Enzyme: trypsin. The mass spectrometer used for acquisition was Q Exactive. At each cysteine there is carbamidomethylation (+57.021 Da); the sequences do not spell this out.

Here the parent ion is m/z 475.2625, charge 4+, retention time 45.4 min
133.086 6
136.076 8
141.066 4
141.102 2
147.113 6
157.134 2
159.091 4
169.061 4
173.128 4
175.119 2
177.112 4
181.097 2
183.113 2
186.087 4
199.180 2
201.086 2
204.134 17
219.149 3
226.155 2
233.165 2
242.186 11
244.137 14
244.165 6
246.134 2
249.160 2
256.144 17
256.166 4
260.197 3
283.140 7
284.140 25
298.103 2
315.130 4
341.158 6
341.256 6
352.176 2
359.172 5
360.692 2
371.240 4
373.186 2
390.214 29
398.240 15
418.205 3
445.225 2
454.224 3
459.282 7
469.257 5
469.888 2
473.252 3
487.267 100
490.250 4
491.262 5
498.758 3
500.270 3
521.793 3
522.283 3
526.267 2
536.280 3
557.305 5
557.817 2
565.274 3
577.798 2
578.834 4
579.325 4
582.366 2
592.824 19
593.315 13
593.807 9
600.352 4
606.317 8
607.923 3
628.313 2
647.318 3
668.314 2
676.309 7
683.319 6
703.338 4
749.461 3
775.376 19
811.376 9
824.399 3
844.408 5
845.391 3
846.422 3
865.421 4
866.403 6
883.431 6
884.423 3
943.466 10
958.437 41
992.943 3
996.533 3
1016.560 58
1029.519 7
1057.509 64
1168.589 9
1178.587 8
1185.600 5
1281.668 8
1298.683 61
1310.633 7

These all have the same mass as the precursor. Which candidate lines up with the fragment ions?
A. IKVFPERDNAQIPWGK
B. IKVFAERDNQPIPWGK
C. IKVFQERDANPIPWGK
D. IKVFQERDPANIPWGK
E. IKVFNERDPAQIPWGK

D.

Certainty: confident, 99%
Assigned peaks: 147.11 [y1], 159.09 [imm(W)], 186.09 [internal-AN], 204.13 [y2], 242.19 [b2], 244.14 [y4^2+], 256.14 [internal-PW-CO], 283.14 [internal-PAN], 284.14 [internal-PW], 341.16 [internal-PWG], 341.26 [b3], 373.19 [y3-NH3], 390.21 [y3], 469.26 [y4-H2O], 487.27 [y4], 490.25 [y9-H2O^2+], 500.27 [b8-NH3^2+], 557.31 [b9^2+], 592.82 [b10^2+], 600.35 [y5], 1016.56 [b8], 1281.67 [b11-NH3], 1298.68 [b11]